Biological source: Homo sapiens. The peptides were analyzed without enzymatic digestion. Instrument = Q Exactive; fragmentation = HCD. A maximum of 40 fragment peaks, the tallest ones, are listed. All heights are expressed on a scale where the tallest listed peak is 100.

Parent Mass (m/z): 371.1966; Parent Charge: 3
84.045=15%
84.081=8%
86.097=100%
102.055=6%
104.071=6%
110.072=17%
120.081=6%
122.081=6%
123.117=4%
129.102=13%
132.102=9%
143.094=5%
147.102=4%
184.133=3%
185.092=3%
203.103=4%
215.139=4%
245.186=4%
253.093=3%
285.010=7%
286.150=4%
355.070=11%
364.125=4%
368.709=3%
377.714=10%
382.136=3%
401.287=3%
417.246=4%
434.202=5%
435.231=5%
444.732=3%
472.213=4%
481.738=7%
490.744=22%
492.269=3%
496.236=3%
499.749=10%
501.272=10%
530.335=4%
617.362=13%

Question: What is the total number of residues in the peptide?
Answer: 9 residues in total.

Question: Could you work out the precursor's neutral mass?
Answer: Mass (neutral) 1110.568 Da, computed as (m/z − 1.00728) × 3.

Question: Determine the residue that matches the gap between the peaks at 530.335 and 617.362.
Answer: They sit 87.027 apart, and that matches serine (S) (residue mass 87.032).

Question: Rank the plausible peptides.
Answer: IEDHSIREL (secure, 99%)

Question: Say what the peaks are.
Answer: Imm-E-H2O at 84.045; Imm-L/I at 86.097; Imm-E at 102.055; Imm-H at 110.072; y(1) at 132.102; a(2) at 215.139; int(DH) at 253.093; int(RE) at 286.150; int(EDH-H2O) at 364.125; y(6)-H2O^2+ at 368.709; y(6)^2+ at 377.714; int(EDH) at 382.136; y(3) at 417.246; y(7)^2+ at 435.231; b(8)-H2O^2+ at 481.738; b(8)^2+ at 490.744; y(8)^2+ at 499.749; y(4) at 530.335; y(5) at 617.362

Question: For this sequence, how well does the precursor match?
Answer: The expected m/z is 371.1963, making the error +0.9 ppm.

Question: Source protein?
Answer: Phosphoinositide 3-kinase regulatory subunit 4 (PIK3R4, Q99570), residues 281 to 289.

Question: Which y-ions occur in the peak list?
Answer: y1, y3, y4, y5, y6, y7 and y8.